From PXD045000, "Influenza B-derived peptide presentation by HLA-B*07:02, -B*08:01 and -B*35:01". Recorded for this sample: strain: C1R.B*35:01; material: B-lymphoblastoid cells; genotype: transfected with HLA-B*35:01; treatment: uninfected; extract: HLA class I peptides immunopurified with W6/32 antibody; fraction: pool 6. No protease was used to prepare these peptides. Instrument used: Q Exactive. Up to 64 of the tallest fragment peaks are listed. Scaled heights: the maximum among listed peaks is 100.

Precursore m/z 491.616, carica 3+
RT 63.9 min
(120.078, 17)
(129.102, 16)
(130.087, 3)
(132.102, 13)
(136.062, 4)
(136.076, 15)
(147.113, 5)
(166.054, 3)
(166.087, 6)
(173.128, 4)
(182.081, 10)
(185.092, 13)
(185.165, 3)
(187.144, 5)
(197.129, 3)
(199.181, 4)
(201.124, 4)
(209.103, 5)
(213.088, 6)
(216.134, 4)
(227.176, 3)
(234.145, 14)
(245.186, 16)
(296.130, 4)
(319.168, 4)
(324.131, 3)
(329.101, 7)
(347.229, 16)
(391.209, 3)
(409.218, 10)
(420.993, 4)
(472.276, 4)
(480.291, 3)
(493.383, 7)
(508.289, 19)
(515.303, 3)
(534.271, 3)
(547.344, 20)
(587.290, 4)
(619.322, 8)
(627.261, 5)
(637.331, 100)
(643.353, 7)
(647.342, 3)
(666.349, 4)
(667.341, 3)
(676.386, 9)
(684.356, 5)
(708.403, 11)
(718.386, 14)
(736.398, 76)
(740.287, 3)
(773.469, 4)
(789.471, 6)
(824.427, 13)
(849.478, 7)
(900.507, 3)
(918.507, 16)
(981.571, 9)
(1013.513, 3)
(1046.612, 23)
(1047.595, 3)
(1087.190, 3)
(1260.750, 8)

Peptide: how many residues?
Length: 13 residues.

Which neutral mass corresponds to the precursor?
Result 1471.826 Da; calc: (m/z − 1.00728) × 3.

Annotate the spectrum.
  129.102 y1-H2O
  130.087 y1-NH3
  147.113 y1
  185.092 a2
  213.088 b2
  216.134 y2-H2O
  234.145 y2
  347.229 y3
  472.276 int(TIKE)
  547.344 y5
  666.349 b6-H2O
  676.386 y6
  684.356 b6
  789.471 y7
  900.507 y8-H2O
  918.507 y8
  1013.513 b9
  1046.612 y9
  1260.750 y11

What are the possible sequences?
DPTIKELESIISK
ID confidence: 0.99
Also possible: none
Probable second peptide in the scan: HASIVEVLL [z=2] - y1 132.102, b2 209.103, y2 245.186, b4 409.218, b5 508.289, b6 637.331, b7 736.398, b8 849.478